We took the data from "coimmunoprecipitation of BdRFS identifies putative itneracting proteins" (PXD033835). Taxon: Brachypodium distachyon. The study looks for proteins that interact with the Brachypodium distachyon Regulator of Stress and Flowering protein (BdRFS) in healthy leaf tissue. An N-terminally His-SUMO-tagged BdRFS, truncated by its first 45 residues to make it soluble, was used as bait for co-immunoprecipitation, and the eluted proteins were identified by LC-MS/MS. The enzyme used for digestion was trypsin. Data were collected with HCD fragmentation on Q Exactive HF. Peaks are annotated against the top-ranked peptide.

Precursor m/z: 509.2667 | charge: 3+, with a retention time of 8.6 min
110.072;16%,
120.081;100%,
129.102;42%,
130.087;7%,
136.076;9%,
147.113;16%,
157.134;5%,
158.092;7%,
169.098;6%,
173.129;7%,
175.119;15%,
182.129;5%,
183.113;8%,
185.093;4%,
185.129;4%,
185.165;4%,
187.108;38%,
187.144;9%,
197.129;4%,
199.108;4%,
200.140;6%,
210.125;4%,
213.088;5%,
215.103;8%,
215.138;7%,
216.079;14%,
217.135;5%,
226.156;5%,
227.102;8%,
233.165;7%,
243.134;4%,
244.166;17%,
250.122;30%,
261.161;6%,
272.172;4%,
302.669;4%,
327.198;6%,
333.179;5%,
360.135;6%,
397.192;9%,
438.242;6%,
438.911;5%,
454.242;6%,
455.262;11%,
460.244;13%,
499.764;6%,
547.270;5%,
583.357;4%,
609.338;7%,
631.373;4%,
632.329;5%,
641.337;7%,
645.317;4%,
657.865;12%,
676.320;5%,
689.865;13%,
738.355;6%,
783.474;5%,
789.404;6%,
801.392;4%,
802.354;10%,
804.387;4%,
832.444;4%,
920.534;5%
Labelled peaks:
147.11  y1
244.17  y2
455.26  y4
583.36  y5
783.47  y7
920.53  y8
641.34  y11++
689.87  y12++
460.24  y12+++
129.10  y1-H2O
130.09  y1-NH3
226.16  y2-H2O
609.34  y11-CH4SO++
632.33  y11-H2O++
657.87  y12-CH4SO++
217.14  a2
110.07  imm. H
120.08  imm. F
Peptide: FPDM[Oxidation]VHSLKPNPK
Assignment confidence: confident
Mods: oxidation on M4
Elemental formula: C69H108N18O19S
Mass error: +1.6 ppm
Explained intensity: 46%
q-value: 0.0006
Taxon: Brachypodium distachyon
Observed mass: 1524.778 Da
Order not fixed by the main ion series: D3-V5, S7-L8, P10-N11